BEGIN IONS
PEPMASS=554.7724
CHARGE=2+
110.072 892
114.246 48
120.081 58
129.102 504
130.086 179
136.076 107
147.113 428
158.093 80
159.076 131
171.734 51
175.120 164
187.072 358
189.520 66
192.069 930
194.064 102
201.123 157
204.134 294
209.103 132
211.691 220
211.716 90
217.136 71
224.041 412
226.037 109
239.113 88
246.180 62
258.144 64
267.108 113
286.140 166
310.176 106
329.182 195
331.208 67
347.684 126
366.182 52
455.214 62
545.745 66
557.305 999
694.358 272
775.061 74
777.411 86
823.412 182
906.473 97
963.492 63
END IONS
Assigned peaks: 110.072 (imm H) | 158.093 (y1-NH3) | 159.076 (a2) | 175.120 (y1) | 187.072 (b2) | 239.113 (internal-EH-CO) | 258.144 (a3) | 267.108 (internal-EH) | 286.140 (b3) | 331.208 (y3) | 347.684 (y6(2+)) | 557.305 (y5) | 694.358 (y6) | 823.412 (y7)
Peptide call: DAVEHPEVGR
Est. probability: 0.99
Next best: nothing close
Mods: none
Formula: C46H73N15O17
Bond coverage: 6 of 9
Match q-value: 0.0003
Source protein: Altronate oxidoreductase (uxaB, O34354)
Position in protein: 306-315
Organism: Bacillus subtilis
Observed mass: 1107.530 Da
Order not shown by the fragments: D1-A2, P6-E7, V8-G9

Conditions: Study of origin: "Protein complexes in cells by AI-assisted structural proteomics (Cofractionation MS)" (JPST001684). This sample is of Bacillus subtilis subsp. subtilis str. 168 origin. Recorded for this sample: strain: 168. Protein cleavage by trypsin. The measurements were made on Q Exactive.